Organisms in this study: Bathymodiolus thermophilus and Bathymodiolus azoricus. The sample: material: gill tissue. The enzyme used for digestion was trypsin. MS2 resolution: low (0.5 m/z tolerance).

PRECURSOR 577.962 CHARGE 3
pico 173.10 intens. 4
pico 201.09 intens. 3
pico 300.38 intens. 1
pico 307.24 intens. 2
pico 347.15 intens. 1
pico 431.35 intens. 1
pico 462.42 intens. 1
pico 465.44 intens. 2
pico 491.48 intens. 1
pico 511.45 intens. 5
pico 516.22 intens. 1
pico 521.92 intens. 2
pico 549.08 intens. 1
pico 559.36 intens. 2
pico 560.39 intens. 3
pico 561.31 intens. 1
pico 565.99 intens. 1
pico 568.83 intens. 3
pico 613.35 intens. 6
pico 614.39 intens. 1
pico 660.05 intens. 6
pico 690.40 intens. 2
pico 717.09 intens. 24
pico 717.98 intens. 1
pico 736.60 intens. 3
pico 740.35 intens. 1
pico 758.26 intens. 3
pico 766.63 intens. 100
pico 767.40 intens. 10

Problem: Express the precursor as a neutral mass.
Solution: By the relation M = (m/z − 1.00728) × 3, M is 1730.864 Da.

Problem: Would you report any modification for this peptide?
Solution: No modification to report.

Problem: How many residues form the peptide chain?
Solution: Peptide length = 15 residues.

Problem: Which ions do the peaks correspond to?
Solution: y5 613.35 | y9²⁺ 521.92 | y11²⁺ +FE 660.05 | y12²⁺ +N 717.09 | y13²⁺ +V 766.63 | y13³⁺ 511.45 | b2 +SI 201.09 | b10²⁺ 560.39 | a2 173.10 | y5 M+1 614.39

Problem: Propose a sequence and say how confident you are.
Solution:
1. SIVNFELMGKPPEDR [very high, 99%]

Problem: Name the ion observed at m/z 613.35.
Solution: The peak at m/z 613.35 comes from y5, that is, the last 5 residues (PPEDR), charge 1+.